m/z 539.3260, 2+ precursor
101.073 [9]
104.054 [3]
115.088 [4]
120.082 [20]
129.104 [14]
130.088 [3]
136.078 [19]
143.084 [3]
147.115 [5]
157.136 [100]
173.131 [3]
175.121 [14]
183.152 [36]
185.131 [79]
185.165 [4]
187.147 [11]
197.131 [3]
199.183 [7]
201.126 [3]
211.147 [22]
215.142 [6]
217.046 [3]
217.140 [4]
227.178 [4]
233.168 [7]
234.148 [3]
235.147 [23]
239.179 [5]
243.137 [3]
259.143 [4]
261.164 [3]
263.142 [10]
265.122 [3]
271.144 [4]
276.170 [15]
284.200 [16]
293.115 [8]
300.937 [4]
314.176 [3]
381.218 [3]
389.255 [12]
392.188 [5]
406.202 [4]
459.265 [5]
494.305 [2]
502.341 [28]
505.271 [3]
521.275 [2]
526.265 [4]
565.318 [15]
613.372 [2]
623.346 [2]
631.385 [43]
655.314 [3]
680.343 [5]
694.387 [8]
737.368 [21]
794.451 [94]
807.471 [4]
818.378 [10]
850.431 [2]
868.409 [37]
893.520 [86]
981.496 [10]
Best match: AIVYELITR
Match confidence: very high
Mods: none
Molecular formula: C50H84N12O14
Explained intensity: 67%
Backbone bonds with an ion: 7 of 8
Fragment matches: 136.08 -> Y immonium; 157.14 -> a2; 175.12 -> y1; 185.13 -> b2; 187.15 -> internal IT-CO; 197.13 -> internal IT-H2O; 199.18 -> internal LI-CO; 215.14 -> internal IT; 227.18 -> internal LI; 235.15 -> internal VY-CO; 243.14 -> internal EL; 259.14 -> y2-NH3; 263.14 -> internal VY; 265.12 -> internal YE-CO; 276.17 -> y2; 284.20 -> b3; 293.12 -> internal YE; 389.26 -> y3; 392.19 -> internal VYE; 406.20 -> internal YEL; 502.34 -> y4; 505.27 -> internal IVYE; 613.37 -> y5-H2O; 631.39 -> y5; 794.45 -> y6; 893.52 -> y7

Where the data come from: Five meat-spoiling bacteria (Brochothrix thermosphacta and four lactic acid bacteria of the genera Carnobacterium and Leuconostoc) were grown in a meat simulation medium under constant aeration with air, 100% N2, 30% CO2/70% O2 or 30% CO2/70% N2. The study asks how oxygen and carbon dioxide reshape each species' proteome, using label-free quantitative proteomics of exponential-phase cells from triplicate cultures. Cleavage enzyme: trypsin. The instrument was Q Exactive HF-X, and the fragmentation method was HCD.